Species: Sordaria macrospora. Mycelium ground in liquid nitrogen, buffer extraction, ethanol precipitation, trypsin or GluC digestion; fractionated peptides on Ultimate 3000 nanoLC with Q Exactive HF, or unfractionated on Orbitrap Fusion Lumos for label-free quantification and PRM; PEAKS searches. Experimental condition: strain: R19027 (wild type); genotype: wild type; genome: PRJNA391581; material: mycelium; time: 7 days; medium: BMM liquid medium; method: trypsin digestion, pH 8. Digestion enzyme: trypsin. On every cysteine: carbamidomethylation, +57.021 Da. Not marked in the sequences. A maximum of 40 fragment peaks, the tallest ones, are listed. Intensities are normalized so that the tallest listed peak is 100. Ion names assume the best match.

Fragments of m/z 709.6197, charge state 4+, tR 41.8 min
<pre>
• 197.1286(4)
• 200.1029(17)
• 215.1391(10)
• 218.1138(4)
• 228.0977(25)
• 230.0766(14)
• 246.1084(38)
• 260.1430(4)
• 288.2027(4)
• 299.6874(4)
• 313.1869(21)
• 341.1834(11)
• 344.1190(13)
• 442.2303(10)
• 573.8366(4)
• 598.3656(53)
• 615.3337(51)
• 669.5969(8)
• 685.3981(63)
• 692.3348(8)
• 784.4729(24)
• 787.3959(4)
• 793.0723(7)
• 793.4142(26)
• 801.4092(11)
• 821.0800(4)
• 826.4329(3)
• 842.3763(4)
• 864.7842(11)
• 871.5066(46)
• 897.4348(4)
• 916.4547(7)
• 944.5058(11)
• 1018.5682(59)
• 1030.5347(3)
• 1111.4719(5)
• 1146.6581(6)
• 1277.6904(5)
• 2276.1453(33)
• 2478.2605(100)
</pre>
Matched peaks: 598.37 = y5; 299.69 = y5++; 685.40 = y6; 784.47 = y7; 871.51 = y8; 1018.57 = y9; 1146.66 = y10; 573.84 = y10++; 1277.69 = y11; 826.43 = y22+++; 246.11 = b3; 228.10 = b3-H2O; 341.18 = b4-H2O; 442.23 = b5-H2O; 218.11 = a3; 197.13 = int(PV); 215.14 = int(TL); 260.14 = int(MK)
Likeliest peptide: SGTLTTSETAHNMKVMKFSVSPVVQR (90%)
Modified residues: none; Elemental formula: C121H203N35O39S2; Theoretical neutral mass: 2834.4419 Da; Precursor mass error: +2.8 ppm; Matched intensity: 50%; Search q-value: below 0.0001; From protein: Elongation factor 2 (SMACR_00852, A0A8S9A7J5); Position in protein: 467-492; Organism: Sordaria macrospora; Precursor neutral mass: 2834.450 Da; Stretches of unproven order: S1-T3, T5-V15, P22-R26